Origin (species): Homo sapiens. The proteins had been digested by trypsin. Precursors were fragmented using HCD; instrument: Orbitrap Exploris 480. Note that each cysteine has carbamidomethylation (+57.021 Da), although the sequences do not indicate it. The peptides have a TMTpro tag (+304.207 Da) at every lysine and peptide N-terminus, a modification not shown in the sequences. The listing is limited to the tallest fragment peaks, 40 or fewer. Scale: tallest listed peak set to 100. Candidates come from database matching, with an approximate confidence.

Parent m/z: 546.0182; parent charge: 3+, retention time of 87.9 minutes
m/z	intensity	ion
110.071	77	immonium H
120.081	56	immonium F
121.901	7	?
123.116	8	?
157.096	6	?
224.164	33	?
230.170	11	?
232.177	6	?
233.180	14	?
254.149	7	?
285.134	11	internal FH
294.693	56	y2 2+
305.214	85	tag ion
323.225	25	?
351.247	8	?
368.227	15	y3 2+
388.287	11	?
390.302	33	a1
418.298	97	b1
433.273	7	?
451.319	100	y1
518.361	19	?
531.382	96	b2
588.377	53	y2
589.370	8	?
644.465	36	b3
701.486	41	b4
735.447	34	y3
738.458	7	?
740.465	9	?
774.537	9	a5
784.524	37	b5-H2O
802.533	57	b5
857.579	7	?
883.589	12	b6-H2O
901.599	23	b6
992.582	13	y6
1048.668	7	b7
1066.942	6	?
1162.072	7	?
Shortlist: {"LLIGTVFHK": 0.85, "ILIGTVFHK": 0.15}
The I/L forms fit the peaks equally well.
Modified residues: only the fixed ones | Molecular formula: C66[13C]14H132N14[15N]4O17 | Precursor mass error: -2.5 ppm | Explained intensity: 82% | Cleavages seen: 8 of 8 | Order not shown by the fragments: none